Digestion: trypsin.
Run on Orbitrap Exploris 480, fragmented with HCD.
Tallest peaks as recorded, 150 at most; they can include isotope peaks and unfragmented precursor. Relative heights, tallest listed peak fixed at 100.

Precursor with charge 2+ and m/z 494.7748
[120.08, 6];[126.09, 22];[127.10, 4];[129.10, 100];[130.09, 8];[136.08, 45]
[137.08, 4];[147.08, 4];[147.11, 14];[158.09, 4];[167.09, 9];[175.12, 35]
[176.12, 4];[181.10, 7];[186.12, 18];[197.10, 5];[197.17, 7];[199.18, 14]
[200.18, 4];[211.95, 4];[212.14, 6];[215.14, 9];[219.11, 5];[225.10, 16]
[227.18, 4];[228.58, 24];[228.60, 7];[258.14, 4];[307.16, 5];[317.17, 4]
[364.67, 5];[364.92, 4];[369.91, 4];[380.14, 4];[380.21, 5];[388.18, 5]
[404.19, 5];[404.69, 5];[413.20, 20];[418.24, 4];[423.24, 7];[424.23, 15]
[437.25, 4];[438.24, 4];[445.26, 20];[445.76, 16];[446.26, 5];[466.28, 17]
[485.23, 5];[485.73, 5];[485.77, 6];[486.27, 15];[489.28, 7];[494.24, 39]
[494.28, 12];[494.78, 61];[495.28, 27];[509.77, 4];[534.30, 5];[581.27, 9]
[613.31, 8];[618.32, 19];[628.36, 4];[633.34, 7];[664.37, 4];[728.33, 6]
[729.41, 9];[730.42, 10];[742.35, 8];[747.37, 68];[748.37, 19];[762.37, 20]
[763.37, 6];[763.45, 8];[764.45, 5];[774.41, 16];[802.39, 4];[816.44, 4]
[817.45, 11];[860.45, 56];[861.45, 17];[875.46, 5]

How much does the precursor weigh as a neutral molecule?
It comes to 987.535 Da, via (m/z − 1.00728) × 2.

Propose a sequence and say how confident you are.
KLEEATAAR (prob. 99%)

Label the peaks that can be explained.
158.09 [y1-NH3] | 175.12 [y1] | 176.12 [y1 13C] | 418.24 [y4] | 485.77 [p-H2O++] | 486.27 [p-NH3++] | 489.28 [y5] | 494.78 [p++] | 495.28 [p++ 13C] | 618.32 [y6] | 747.37 [y7] | 748.37 [y7 13C] | 860.45 [y8] | 861.45 [y8 13C]

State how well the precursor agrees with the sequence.
m/z (calc) = 494.7747; error = +0.1 ppm.

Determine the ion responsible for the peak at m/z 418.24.
It is y4 at m/z 418.24: the last 4 residues (TAAR), charge 1+.

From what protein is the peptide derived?
Macoilin (MACO1, Q8N5G2), residues 482 to 490.